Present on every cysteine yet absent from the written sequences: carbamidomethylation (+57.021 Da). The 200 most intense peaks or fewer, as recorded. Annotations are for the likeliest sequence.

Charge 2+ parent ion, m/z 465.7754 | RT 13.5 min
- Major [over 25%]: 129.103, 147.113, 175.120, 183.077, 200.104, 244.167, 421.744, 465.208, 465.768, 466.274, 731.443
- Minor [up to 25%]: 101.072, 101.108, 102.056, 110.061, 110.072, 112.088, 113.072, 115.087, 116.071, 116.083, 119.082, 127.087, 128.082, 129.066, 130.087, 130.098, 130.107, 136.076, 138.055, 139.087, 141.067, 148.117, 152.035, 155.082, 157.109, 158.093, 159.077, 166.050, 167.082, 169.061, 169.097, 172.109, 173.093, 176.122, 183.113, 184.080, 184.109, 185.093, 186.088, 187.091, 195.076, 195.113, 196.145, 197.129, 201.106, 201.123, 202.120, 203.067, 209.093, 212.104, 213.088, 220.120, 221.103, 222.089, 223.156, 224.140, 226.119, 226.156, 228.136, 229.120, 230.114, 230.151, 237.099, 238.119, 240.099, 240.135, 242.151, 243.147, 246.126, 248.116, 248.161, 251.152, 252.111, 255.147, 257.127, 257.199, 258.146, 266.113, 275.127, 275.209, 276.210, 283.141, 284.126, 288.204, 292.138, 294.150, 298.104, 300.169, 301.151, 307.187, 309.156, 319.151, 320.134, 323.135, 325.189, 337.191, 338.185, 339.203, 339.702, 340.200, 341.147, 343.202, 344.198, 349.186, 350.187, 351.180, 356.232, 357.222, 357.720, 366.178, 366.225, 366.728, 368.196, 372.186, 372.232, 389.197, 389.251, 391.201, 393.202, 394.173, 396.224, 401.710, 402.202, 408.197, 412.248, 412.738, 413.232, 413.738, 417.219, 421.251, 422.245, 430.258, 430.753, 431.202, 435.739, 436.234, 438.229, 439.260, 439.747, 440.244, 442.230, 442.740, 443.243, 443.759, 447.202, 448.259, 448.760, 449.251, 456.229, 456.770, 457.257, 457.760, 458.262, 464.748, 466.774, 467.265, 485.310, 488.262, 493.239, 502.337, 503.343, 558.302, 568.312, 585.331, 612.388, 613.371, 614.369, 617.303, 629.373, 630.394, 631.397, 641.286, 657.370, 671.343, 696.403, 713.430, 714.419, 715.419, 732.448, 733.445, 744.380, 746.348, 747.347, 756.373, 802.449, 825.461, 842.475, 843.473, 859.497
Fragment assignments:
147.113 y1 +K
275.209 y2 +K
389.251 y3 +N
502.337 y4 +L
630.394 y5 +Q
731.443 y6 +T
366.225 y6^2
859.497 y7 +Q
430.258 y7^2
200.104 b2 +AQ
301.151 b3 +T
129.103 y1-H2O
130.087 y1-NH3
257.199 y2-H2O
485.310 y4-NH3
613.371 y5-NH3
307.187 y5-NH3^2
713.430 y6-H2O
714.419 y6-NH3
357.222 y6-H2O^2
842.475 y7-NH3
421.251 y7-H2O^2
421.744 y7-NH3^2
183.077 b2-NH3
283.141 b3-H2O
284.126 b3-NH3
172.109 a2
456.770 p-H2O^2
457.257 p-NH3^2
202.120 internal QT-CO
212.104 internal QT-H2O
228.136 internal LN
230.114 internal QT
242.151 internal QL
243.147 internal NK
356.232 internal LNK
101.072 imm Q
101.108 imm K
130.107 y1-H2O 13C
148.117 y1 13C
184.080 b2-NH3 13C
201.106 b2 13C
276.210 y2 13C
357.720 y6-H2O^2 13C
366.728 y6^2 13C
422.245 y7-NH3^2 13C
457.760 p-NH3^2 13C
458.262 p-NH3^2 13C2
503.343 y4 13C
614.369 y5-NH3 13C
631.397 y5 13C
715.419 y6-NH3 13C
732.448 y6 13C
733.445 y6 13C2
843.473 y7-NH3 13C
Suggested sequence: AQTQLNKK
Posterior probability: 0.99
Close rivals: -
PTMs: none | Chemical formula: C39H71N13O13 | Monoisotopic mass: 929.5294 Da | Mass error: +7.3 ppm | Organism: Homo sapiens | Observed mass: 929.536 Da | Order not fixed by the main ion series: none

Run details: The sample was taken from Homo sapiens. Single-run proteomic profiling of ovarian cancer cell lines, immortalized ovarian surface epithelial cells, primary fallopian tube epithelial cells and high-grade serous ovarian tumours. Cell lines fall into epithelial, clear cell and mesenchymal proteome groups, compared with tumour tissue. Experimental condition: material: cell line; clinical group: cervical cancer; strain: ME180C13. The proteins were cleaved with trypsin. The fragmentation method was HCD.